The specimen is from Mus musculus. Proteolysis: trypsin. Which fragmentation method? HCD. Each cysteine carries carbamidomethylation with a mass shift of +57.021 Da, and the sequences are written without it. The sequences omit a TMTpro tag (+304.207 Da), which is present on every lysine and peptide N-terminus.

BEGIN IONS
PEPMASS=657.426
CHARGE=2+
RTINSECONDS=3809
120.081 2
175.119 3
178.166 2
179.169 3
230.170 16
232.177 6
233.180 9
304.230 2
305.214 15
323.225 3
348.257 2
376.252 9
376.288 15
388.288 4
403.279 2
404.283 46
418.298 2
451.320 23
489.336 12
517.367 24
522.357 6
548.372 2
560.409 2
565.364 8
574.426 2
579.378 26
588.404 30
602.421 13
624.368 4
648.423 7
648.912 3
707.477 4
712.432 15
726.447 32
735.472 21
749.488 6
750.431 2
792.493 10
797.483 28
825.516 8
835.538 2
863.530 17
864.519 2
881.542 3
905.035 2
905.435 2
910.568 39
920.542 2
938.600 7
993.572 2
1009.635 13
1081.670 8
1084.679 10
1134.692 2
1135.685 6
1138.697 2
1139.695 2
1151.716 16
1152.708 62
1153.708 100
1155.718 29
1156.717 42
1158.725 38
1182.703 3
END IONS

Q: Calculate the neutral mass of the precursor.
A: Multiplying (m/z − 1.00728) by 2 gives a neutral mass of 1312.837 Da.

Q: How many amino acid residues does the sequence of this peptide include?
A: Residue count: 7.

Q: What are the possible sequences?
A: VLAFGAK (prob. 99%)

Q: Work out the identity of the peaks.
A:
451.320: y1
522.357: y2
579.378: y3
726.447: y4
797.483: y5
910.568: y6
404.283: b1
517.367: b2
588.404: b3
735.472: b4
792.493: b5
863.530: b6
376.288: a1
560.409: a3
707.477: a4
835.538: a6
648.423: parent-18(2+)
648.912: parent-17(2+)
120.081: F immonium
305.214: whole tag

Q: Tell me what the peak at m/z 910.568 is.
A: You are looking at y6 at m/z 910.568, which corresponds to the last 6 residues (LAFGAK), charge 1+.